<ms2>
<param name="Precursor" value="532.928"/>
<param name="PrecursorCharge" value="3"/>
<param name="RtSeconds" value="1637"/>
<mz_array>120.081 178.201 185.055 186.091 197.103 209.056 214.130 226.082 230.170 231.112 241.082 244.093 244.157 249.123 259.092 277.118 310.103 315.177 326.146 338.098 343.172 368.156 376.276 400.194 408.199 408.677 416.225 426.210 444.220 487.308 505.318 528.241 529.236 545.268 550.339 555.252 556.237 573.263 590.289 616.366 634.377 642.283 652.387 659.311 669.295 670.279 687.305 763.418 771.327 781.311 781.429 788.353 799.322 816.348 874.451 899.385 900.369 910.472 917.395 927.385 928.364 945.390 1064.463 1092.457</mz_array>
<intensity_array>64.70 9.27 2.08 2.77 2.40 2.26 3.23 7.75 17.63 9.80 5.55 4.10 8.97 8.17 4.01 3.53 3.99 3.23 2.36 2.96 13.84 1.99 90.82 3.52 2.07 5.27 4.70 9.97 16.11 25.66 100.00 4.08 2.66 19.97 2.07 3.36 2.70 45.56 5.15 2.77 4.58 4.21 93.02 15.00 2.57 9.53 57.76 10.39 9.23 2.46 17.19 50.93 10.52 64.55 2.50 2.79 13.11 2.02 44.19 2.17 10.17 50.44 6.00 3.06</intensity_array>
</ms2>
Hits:
  RGETENEEFEK(tmt) (prob. 0.99)
PTMs: a TMT 6/10/11-plex tag on K11
Calculated monoisotopic mass: 1595.7630 Da
Matched intensity: 91%
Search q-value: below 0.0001
Protein: Caldesmon 1 (Cald1, E9QA15)
Position in protein: 519-529
Species: Mus musculus
Observed mass: 1595.762 Da
Order not shown by the fragments: R1-G2
Peak annotations: F immonium = 120.08, b2-NH3 = 197.10, b2 = 214.13, internal-EN-H2O = 226.08, intact tag = 230.17, internal-EE-H2O = 241.08, internal-EN = 244.09, y2-H2O++ = 244.16, internal-EF-CO = 249.12, internal-EE = 259.09, internal-EF = 277.12, a3 = 315.18, b3-NH3 = 326.15, b3 = 343.17, y1 = 376.28, b7++ = 408.68, a4 = 416.23, b4-H2O = 426.21, b4 = 444.22, y2-H2O = 487.31, y2 = 505.32, a5 = 545.27, b5-H2O = 555.25, b5-NH3 = 556.24, b5 = 573.26, y3-H2O = 634.38, y3 = 652.39, a6 = 659.31, b6-H2O = 669.30, b6-NH3 = 670.28, b6 = 687.31, y4-H2O = 763.42, y4 = 781.43, a7 = 788.35, b7-NH3 = 799.32, b7 = 816.35, y5 = 910.47, a8 = 917.40, b8-H2O = 927.39, b8-NH3 = 928.36, b8 = 945.39, a9 = 1064.46, b9 = 1092.46

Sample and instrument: The sample is from Mus musculus. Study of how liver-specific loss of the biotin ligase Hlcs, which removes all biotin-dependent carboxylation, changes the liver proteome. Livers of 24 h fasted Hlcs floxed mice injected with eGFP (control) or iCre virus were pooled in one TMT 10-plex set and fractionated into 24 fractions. Enzyme: trypsin. The instrument in this experiment was Orbitrap Fusion Lumos; ions were fragmented by HCD.